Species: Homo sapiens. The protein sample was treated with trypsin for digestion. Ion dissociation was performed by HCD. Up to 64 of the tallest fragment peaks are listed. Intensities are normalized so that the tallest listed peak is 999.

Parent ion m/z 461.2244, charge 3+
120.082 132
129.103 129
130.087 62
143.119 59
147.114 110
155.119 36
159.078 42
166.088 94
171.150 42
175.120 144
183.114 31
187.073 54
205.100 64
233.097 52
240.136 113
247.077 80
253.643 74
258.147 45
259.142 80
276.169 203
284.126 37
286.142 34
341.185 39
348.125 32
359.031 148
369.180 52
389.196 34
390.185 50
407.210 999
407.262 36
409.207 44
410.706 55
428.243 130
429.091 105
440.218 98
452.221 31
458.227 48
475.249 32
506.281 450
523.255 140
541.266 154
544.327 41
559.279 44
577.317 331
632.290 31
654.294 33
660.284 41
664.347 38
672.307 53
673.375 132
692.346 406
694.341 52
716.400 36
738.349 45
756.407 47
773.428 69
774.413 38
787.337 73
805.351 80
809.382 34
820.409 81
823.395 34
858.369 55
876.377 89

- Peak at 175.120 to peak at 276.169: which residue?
  Observed 101.049, residue mass 101.048, matched to threonine (T).

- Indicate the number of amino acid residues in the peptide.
  12 amino acid residues.

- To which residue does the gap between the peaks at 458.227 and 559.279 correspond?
  gap=101.052; residue=threonine (T); residue mass=101.048

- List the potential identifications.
  1. EKEATMDAVMTR (99%)

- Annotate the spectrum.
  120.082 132 ?
129.103 129 ?
130.087 62 ?
143.119 59 ?
147.114 110 ?
155.119 36 ?
159.078 42 internal DA-CO
166.088 94 ?
171.150 42 ?
175.120 144 y1+
183.114 31 ?
187.073 54 internal DA
205.100 64 internal TM-CO
233.097 52 internal TM
240.136 113 b2-H2O+
247.077 80 internal MD
253.643 74 y4++
258.147 45 b2+
259.142 80 y2-NH3+
276.169 203 y2+
284.126 37 ?
286.142 34 internal DAV
341.185 39 ?
348.125 32 internal TMD
359.031 148 ?
369.180 52 b3-H2O+
389.196 34 y3-H2O+
390.185 50 y3-NH3+
407.210 999 y3+
407.262 36 ?
409.207 44 ?
410.706 55 ?
428.243 130 ?
429.091 105 ?
440.218 98 b4-H2O+
452.221 31 ?
458.227 48 b4+
475.249 32 ?
506.281 450 y4+
523.255 140 ?
541.266 154 b5-H2O+
544.327 41 ?
559.279 44 b5+
577.317 331 y5+
632.290 31 ?
654.294 33 ?
660.284 41 ?
664.347 38 ?
672.307 53 b6-H2O+
673.375 132 ?
692.346 406 y6+
694.341 52 ?
716.400 36 ?
738.349 45 ?
756.407 47 ?
773.428 69 ?
774.413 38 ?
787.337 73 b7-H2O+
805.351 80 b7+
809.382 34 ?
820.409 81 ?
823.395 34 ?
858.369 55 b8-H2O+
876.377 89 b8+

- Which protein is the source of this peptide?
  Cilia- and flagella-associated protein 45 (CFAP45, Q9UL16), residues 134 to 145.

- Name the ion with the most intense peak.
  The ion at m/z 407.210 is y3+, corresponding to the last 3 residues (MTR), charge 1+.

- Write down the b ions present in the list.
  b2, b4, b5, b7 and b8.